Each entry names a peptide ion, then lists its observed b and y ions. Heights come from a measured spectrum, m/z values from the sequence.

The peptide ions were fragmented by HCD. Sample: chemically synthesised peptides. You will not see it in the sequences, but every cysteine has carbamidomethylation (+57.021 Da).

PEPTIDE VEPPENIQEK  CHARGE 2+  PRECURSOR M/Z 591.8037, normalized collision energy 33
BEGIN PEAKS
mz=147.113 intensity=10 id=y1
mz=229.118 intensity=13 id=b2
mz=276.155 intensity=3 id=y2
mz=404.214 intensity=3 id=y3
mz=429.222 intensity=34 id=y7(2+)
mz=477.748 intensity=100 id=y8(2+)
mz=517.298 intensity=2 id=y4
mz=631.341 intensity=9 id=y5
mz=760.384 intensity=7 id=y6
mz=857.436 intensity=41 id=y7
mz=954.489 intensity=31 id=y8
END PEAKS

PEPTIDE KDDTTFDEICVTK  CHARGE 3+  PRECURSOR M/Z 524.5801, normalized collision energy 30
BEGIN PEAKS
mz=147.113 intensity=20 id=y1
mz=244.129 intensity=13 id=b2
mz=248.160 intensity=41 id=y2
mz=254.133 intensity=6 id=y4(2+)
mz=310.675 intensity=6 id=y5(2+)
mz=347.229 intensity=22 id=y3
mz=359.156 intensity=10 id=b3
mz=460.204 intensity=13 id=b4
mz=476.698 intensity=2 id=b8(2+)
mz=507.260 intensity=100 id=y4
mz=561.251 intensity=62 id=b5
mz=620.344 intensity=70 id=y5
mz=708.320 intensity=23 id=b6
mz=749.386 intensity=43 id=y6
mz=823.347 intensity=31 id=b7
mz=864.413 intensity=80 id=y7
mz=952.389 intensity=23 id=b8
mz=1011.482 intensity=10 id=y8
mz=1065.474 intensity=5 id=b9
END PEAKS

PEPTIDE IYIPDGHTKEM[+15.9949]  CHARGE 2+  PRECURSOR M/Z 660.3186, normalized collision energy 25
BEGIN PEAKS
mz=166.053 intensity=4 id=y1
mz=277.155 intensity=76 id=b2
mz=390.239 intensity=12 id=b3
mz=423.191 intensity=2 id=y3
mz=465.703 intensity=56 id=y8(2+)
mz=522.245 intensity=32 id=y9(2+)
mz=524.238 intensity=3 id=y4
mz=603.777 intensity=5 id=y10(2+)
mz=661.297 intensity=2 id=y5
mz=718.319 intensity=6 id=y6
mz=833.346 intensity=2 id=y7
mz=930.399 intensity=100 id=y8
mz=1025.542 intensity=1 id=b9
mz=1043.483 intensity=10 id=y9
mz=1154.584 intensity=1 id=b10
mz=1206.546 intensity=1 id=y10
END PEAKS

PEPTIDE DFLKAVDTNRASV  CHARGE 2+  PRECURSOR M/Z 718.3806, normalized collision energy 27
BEGIN PEAKS
mz=263.103 intensity=73 id=b2
mz=376.187 intensity=36 id=b3
mz=504.282 intensity=9 id=b4
mz=530.791 intensity=82 id=y10(2+)
mz=575.319 intensity=36 id=b5
mz=587.333 intensity=45 id=y11(2+)
mz=616.325 intensity=18 id=b11(2+)
mz=647.347 intensity=36 id=y6
mz=659.841 intensity=18 id=b12(2+)
mz=660.867 intensity=36 id=y12(2+)
mz=674.387 intensity=18 id=b6
mz=762.374 intensity=45 id=y7
mz=789.414 intensity=18 id=b7
mz=861.442 intensity=55 id=y8
mz=932.480 intensity=100 id=y9
mz=1060.575 intensity=27 id=y10
END PEAKS